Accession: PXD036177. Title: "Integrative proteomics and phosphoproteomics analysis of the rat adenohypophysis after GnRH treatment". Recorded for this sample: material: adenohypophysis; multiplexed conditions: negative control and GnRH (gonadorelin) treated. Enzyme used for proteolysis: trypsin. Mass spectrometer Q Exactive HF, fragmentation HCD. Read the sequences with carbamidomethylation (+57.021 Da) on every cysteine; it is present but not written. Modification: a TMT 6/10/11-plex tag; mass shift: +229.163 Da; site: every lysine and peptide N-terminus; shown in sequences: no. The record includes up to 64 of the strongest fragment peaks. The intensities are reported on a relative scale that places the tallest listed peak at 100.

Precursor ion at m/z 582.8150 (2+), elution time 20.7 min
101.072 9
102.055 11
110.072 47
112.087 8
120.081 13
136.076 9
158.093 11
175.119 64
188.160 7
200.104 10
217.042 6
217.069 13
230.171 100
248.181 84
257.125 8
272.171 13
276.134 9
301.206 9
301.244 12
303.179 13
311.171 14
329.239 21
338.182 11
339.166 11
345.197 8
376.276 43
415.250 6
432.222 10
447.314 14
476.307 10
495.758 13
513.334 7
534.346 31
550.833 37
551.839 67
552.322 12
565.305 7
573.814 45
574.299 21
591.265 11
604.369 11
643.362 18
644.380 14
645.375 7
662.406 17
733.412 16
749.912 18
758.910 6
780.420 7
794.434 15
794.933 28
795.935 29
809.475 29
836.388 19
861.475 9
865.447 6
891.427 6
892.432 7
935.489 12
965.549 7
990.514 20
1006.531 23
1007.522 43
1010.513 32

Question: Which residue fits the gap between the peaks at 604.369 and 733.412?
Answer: Difference 129.043, in line with glutamate (E) (residue mass 129.043).

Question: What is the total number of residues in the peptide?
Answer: Length: 7 residues.

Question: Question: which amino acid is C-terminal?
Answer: Arginine, i.e. R.

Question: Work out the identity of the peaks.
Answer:
- 230.171: intact tag
- 175.119: y1
- 573.814: prec-18^2
- 574.299: prec-17^2
- 329.239: b1
- 990.514: b6
- 836.388: y6
- 733.412: b4
- 120.081: Imm-F
- 301.244: a1
- 604.369: b3
- 158.093: y1-17
- 102.055: Imm-E
- 476.307: b2
- 432.222: y3
- 861.475: b5
- 101.072: Imm-Q
- 112.087: Imm-R-17

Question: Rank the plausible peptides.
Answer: VFQEQER 0.98

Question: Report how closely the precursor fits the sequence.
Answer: The calculated m/z is 582.8142, so the error is +1.4 ppm.

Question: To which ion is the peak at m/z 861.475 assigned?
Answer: m/z 861.475 = b5; the first 5 residues (VFQEQ), charge 1+.

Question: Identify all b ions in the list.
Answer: b1, b2, b3, b4, b5 and b6.

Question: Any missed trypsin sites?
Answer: None present.